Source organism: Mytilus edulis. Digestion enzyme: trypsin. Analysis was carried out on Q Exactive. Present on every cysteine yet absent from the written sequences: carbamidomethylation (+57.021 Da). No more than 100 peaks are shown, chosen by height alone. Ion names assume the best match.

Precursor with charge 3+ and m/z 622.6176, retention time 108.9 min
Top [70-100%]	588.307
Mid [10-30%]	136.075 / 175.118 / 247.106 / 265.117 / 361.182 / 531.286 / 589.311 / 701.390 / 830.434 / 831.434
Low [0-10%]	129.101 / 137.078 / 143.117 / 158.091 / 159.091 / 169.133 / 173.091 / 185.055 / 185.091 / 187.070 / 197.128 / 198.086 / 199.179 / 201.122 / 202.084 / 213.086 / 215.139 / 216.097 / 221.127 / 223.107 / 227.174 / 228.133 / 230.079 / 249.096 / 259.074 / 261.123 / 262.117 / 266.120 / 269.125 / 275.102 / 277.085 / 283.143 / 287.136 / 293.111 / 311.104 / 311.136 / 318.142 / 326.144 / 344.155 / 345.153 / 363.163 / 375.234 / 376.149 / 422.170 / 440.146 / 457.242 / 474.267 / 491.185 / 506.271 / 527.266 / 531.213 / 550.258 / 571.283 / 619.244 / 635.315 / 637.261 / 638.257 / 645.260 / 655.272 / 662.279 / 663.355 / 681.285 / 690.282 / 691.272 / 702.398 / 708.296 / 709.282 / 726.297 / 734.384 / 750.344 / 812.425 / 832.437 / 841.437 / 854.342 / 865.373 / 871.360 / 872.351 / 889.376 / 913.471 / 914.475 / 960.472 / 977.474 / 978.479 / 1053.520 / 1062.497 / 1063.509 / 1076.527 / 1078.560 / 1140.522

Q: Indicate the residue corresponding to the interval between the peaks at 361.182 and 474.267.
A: Observed difference: 113.085. Matching residue: leucine or isoleucine (L/I). Residue mass: 113.084.

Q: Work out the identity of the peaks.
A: 136.08 immonium Y, 137.08 immonium Y isotope, 158.09 y1-NH3, 173.09 internal-TA, 175.12 y1, 187.07 internal-GE, 198.09 internal-NT-H2O, 216.10 internal-NT, 228.13 internal-LGG, 259.07 internal-M[+15.9949]E-H2O, 262.12 internal-FN, 265.12 a2, 266.12 a2 isotope, 275.10 b2-H2O, 277.09 internal-M[+15.9949]E, 283.14 internal-YF-CO, 287.14 y2-NH3, 293.11 b2, 311.10 internal-YM[+15.9949], 311.14 internal-YF, 344.16 y3-NH3, 345.15 internal-FNT-H2O, 361.18 y3, 363.16 internal-FNT, 422.17 b3-H2O, 440.15 internal-YM[+15.9949]E, 457.24 y4-NH3, 474.27 y4, 531.29 y5, 571.28 y6-NH3, 588.31 y6, 589.31 y6 isotope, 637.26 b5-H2O, 655.27 b5, 701.39 y7, 702.40 y7 isotope, 708.30 b6-H2O, 709.28 b6-NH3, 726.30 b6, 812.43 y8-H2O, 830.43 y8, 831.43 y8 isotope, 832.44 y8 2nd isotope, 871.36 b7-H2O, 872.35 b7-NH3, 889.38 b7, 913.47 y9-CH4SO, 914.48 y9-CH4SO isotope, 977.47 y9, 978.48 y9 isotope, 1076.53 y10-CH4SO, 1140.52 y10

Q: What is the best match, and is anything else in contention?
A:
1. EYFNTAYM[+15.9949]ELGGLGER | almost certain

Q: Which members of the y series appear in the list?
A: y1, y3, y4, y5, y6, y7, y8, y9 and y10.

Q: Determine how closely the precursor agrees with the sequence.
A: Using the theoretical m/z of 622.6173, one obtains an error of +0.4 ppm.